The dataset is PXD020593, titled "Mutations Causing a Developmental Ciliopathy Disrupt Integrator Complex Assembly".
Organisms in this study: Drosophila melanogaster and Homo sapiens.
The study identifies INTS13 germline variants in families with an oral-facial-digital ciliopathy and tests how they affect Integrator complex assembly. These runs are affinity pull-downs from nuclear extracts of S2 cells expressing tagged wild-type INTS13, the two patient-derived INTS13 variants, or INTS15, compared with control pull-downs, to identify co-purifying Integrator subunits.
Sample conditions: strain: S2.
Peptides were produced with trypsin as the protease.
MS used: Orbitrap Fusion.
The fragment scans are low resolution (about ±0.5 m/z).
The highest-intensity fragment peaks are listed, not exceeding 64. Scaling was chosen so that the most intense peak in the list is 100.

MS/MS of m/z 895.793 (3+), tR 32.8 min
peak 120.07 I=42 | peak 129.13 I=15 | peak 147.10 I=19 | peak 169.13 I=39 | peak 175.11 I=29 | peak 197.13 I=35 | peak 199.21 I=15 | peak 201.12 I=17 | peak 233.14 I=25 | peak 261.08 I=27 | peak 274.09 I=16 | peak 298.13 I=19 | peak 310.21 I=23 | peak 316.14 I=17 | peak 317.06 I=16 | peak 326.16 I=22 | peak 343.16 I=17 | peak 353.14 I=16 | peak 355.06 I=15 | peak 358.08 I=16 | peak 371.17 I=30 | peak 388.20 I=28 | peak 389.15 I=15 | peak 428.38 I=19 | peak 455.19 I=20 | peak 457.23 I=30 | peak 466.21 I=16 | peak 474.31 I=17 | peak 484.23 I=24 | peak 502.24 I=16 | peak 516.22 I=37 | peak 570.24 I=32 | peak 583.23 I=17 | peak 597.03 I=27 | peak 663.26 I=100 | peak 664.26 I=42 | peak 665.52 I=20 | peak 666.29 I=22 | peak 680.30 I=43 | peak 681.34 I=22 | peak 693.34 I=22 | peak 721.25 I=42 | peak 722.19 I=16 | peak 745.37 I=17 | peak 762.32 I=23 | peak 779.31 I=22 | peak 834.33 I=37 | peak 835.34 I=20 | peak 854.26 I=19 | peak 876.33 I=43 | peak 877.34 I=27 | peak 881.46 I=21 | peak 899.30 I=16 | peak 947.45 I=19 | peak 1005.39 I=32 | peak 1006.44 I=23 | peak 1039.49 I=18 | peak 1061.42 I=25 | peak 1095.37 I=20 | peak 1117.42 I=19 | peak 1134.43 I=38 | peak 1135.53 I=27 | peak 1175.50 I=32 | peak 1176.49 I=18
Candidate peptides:
  IFPVLGGANAVSNDPVEENVFQNVR: 0.99
Modified residues: none
Calculated monoisotopic mass: 2684.3558 Da
Explained intensity: 46%
Backbone bonds with an ion: 14 of 24
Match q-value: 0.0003
Precursor neutral mass: 2684.357 Da
Order not shown by the fragments: I1-F2, G6-V11, S12-V16
Marked peaks: y5 663.26, y7 876.33, immonium F 120.07, y5 iso1 664.26, y9 1134.43, y4 516.22, b5 570.24, y8 1005.39, y3-NH3 371.17, b4 457.23, y1 175.11, y3 388.20, y9 iso1 1135.53, b2 261.08, y7 iso1 877.34, a2 233.14, y6 762.32, y8 iso1 1006.44, b7-H2O 666.29, y9-NH3 1117.42, b11 1039.49, y6-NH3 745.37, y2 274.09, b3 358.08